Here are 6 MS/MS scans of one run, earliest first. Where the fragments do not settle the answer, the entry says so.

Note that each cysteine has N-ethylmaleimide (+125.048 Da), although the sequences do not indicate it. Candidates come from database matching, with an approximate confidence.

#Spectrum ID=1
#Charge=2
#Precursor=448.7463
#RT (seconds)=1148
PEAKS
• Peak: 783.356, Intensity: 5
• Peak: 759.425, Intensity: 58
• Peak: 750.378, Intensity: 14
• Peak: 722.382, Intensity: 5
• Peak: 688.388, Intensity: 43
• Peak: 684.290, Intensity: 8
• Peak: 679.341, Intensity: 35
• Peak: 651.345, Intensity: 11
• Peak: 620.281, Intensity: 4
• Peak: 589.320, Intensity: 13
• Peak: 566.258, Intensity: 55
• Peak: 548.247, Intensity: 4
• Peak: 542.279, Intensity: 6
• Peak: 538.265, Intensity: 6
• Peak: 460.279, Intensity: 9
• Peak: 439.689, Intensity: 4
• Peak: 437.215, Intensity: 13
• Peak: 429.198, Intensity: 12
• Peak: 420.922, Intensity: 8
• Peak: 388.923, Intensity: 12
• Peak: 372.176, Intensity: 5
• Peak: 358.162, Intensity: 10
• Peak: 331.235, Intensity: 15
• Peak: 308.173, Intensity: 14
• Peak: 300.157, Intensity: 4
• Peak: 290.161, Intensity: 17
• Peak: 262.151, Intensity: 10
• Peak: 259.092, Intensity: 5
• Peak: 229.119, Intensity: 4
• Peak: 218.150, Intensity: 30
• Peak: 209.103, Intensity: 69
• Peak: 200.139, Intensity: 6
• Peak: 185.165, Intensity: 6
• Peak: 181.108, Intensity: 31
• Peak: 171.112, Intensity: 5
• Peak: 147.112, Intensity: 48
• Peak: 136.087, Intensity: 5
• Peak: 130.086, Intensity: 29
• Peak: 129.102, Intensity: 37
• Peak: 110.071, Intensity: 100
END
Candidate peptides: {"HAVEELAK": "98%"}
Explained intensity: 91%
Bonds covered: 7 of 7
Neutral mass: 895.478 Da
Order taken from the database: none
Annotated peaks: 147.112 y1 | 218.150 y2 | 331.235 y3 | 460.279 y4 | 589.320 y5 | 688.388 y6 | 759.425 y7 | 209.103 b2 | 308.173 b3 | 437.215 b4 | 566.258 b5 | 679.341 b6 | 750.378 b7 | 129.102 y1-H2O | 130.086 y1-NH3 | 200.139 y2-H2O | 290.161 b3-H2O | 548.247 b5-H2O | 181.108 a2 | 538.265 a5 | 651.345 a6 | 722.382 a7 | 171.112 int(AV) | 229.119 int(VE) | 259.092 int(EE) | 300.157 int(AVE) | 358.162 int(VEE) | 372.176 int(EEL) | 429.198 int(AVEE) | 110.071 Imm-H

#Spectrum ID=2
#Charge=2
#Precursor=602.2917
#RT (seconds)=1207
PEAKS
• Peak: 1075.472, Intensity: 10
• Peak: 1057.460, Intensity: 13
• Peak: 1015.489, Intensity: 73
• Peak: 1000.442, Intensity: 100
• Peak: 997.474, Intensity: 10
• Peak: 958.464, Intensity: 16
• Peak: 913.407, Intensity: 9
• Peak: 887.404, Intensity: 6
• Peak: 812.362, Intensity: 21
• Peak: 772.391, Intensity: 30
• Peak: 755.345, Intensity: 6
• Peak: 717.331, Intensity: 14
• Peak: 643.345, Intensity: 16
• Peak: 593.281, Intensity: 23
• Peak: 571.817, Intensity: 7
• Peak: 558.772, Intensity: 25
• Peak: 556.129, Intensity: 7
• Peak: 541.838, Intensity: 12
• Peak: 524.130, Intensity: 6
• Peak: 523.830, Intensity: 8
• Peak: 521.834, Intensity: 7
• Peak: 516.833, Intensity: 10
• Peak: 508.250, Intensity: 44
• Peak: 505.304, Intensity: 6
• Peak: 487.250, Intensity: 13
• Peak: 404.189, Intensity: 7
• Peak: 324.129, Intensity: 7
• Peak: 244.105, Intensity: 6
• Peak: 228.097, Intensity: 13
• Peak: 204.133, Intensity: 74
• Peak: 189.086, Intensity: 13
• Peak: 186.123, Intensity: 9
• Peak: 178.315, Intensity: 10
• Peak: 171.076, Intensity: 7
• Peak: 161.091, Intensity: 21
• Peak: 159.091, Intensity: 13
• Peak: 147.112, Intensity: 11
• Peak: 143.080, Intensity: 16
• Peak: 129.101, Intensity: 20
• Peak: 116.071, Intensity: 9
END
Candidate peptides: {"STGWERPADGK": "99%"}
Explained intensity: 78%
Bonds covered: 8 of 10
Neutral mass: 1202.569 Da
Order taken from the database: P7-D9
Annotated peaks: 147.112 y1 | 204.133 y2 | 487.250 y5 | 643.345 y6 | 772.391 y7 | 958.464 y8 | 1015.489 y9 | 508.250 y9++ | 558.772 y10++ | 189.086 b2 | 717.331 b6 | 1000.442 b9 | 1057.460 b10 | 129.101 y1-H2O | 186.123 y2-H2O | 997.474 y9-H2O | 171.076 b2-H2O | 228.097 b3-H2O | 161.091 a2 | 593.281 precursor-H2O++ | 244.105 int(GW) | 159.091 Imm-W

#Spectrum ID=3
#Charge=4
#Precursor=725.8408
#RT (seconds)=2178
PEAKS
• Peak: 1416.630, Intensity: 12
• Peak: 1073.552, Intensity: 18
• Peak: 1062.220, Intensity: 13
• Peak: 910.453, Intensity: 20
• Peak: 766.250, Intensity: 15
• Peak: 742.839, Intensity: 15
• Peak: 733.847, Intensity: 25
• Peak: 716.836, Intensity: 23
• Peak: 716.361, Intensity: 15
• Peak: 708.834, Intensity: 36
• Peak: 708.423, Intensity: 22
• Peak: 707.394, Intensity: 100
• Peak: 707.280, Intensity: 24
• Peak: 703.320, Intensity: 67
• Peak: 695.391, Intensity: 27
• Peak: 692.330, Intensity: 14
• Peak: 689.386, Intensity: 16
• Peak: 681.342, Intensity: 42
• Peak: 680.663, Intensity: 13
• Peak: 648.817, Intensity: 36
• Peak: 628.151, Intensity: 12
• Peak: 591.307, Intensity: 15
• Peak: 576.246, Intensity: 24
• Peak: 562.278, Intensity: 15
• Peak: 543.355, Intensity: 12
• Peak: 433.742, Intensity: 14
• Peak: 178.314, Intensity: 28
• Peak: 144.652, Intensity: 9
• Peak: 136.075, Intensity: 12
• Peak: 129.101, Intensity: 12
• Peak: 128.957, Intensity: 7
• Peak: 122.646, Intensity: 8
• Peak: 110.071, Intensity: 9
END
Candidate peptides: unknown
Neutral mass: 2899.334 Da

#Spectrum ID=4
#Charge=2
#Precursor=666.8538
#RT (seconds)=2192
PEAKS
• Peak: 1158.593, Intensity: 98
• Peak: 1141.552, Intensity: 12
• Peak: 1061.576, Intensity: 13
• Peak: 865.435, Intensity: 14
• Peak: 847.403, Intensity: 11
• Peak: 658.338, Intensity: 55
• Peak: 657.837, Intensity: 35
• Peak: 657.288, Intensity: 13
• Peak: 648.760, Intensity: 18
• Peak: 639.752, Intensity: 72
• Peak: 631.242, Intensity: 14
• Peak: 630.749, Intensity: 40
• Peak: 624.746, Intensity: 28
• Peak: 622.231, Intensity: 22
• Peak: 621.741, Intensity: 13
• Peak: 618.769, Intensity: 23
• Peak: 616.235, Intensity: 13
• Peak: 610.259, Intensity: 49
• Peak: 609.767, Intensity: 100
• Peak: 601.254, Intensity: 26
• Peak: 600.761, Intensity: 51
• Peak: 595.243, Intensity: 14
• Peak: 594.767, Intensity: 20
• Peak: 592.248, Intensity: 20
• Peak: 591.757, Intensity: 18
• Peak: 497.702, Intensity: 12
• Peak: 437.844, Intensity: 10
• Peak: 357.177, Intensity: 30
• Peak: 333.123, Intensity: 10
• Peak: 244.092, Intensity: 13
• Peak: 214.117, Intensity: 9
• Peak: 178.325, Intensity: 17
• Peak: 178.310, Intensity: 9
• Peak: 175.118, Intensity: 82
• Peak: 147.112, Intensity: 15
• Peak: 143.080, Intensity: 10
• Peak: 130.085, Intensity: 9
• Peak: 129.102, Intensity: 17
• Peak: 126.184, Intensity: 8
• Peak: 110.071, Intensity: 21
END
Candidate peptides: no confident match
Neutral mass: 1331.693 Da

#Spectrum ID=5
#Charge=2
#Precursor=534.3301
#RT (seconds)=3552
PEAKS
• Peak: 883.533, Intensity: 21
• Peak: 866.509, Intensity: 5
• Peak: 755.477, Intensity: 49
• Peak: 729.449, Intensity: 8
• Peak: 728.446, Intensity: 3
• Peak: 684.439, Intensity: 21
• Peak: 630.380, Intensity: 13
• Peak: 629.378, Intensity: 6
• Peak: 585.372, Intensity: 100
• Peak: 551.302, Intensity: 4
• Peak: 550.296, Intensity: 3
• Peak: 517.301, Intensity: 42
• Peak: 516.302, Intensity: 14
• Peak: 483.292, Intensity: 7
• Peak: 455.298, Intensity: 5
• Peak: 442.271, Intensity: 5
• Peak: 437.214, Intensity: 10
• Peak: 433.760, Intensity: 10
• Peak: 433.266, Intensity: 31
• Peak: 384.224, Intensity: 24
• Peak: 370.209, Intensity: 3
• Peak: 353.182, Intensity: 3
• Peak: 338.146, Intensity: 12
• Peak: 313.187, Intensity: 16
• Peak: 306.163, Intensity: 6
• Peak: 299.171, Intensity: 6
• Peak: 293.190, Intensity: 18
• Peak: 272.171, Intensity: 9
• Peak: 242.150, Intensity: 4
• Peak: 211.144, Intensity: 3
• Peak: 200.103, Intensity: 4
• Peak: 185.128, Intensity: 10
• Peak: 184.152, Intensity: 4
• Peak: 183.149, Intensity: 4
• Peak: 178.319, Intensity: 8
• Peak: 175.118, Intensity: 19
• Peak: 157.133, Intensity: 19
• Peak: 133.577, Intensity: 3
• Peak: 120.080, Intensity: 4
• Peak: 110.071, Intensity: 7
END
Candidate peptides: {"ALQAVPSIIR": "80%", "something unlisted": "20%"}
Neutral mass: 1066.646 Da
Annotated peaks: 175.118 y1 | 585.372 y5 | 293.190 y5++ | 684.439 y6 | 755.477 y7 | 883.533 y8 | 442.271 y8++ | 185.128 b2 | 313.187 b3 | 384.224 b4 | 483.292 b5 | 866.509 y8-NH3 | 433.266 y8-H2O++ | 433.760 y8-NH3++ | 157.133 a2 | 455.298 a5 | 200.103 int(QA) | 242.150 int(LQ) | 299.171 int(QAV)

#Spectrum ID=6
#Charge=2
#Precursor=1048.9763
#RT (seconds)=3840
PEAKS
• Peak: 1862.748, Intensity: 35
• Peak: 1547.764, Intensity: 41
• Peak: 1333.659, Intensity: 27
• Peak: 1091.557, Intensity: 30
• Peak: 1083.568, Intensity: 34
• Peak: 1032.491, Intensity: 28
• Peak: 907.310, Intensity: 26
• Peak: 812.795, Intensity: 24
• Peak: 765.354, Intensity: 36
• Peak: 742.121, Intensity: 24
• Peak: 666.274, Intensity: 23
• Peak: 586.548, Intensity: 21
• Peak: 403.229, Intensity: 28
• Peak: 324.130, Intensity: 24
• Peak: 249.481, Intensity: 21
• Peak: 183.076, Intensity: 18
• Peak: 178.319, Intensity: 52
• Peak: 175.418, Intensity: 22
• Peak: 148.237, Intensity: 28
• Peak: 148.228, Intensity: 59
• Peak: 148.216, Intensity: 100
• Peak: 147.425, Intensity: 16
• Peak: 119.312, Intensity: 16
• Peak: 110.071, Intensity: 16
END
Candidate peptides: unknown
Neutral mass: 2095.938 Da

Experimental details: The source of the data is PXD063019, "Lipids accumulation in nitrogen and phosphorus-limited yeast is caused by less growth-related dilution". Organisms in this study: Yarrowia lipolytica and Rhodotorula toruloides. Conditions of this sample: strain: IFO0880; material: cells; method: label-free data-dependent acquisition, Orbitrap Fusion Lumos. Protein cleavage by trypsin. The technique used to fragment the peptides was HCD.